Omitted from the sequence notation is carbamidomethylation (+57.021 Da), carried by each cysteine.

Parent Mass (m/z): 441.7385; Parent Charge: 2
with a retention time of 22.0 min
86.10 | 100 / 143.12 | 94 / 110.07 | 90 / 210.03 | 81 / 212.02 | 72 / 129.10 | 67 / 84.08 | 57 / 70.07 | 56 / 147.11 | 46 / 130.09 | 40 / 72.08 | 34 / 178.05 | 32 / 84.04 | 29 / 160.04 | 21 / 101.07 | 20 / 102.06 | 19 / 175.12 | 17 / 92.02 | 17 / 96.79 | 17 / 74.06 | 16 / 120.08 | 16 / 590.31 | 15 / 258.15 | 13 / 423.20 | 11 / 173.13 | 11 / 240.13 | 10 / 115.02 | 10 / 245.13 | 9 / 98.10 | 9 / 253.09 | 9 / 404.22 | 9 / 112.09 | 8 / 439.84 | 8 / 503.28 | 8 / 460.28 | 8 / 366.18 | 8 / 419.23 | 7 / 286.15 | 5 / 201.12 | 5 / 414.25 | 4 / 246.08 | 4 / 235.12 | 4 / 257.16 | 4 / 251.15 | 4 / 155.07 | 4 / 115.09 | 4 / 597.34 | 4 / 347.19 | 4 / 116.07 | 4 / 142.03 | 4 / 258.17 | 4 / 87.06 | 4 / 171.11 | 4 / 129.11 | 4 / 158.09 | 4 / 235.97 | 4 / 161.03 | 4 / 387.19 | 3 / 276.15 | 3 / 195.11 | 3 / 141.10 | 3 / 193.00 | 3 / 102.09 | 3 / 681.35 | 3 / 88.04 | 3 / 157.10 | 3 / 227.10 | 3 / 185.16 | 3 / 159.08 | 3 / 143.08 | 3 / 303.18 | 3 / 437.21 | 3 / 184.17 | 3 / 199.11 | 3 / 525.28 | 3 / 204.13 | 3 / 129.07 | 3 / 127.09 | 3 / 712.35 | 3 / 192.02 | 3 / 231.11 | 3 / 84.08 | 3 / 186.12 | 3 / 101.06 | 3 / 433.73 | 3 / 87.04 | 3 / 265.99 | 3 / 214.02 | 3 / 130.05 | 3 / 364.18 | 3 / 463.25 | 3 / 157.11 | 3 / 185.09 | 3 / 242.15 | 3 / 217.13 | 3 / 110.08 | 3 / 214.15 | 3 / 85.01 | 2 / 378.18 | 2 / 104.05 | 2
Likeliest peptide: LGDHIAEK
Conf.: 50%
Alternatives: LGDHLAEK (confidence 50%)
Ion assignments under the best match: y1+ at 147.11; y2+ at 276.15; y3+ at 347.19; y4+ at 460.28; y5+ at 597.34; b2+ at 171.11; b4+ at 423.20; y1-H2O+ at 129.10; y1-NH3+ at 130.09; a2+ at 143.12; a3+ at 258.15; internal DHI at 366.18; internal DHIA at 437.21; imm. E-H2O at 84.04; imm. K-NH3 at 84.08; imm. L/I at 86.10; imm. D at 88.04; imm. E at 102.06; imm. H at 110.07

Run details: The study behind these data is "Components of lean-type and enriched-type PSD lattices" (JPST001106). Conditions of this sample: organism: Rattus norvegicus. Cleaved with trypsin. How were the spectra acquired? On Q Exactive, using HCD.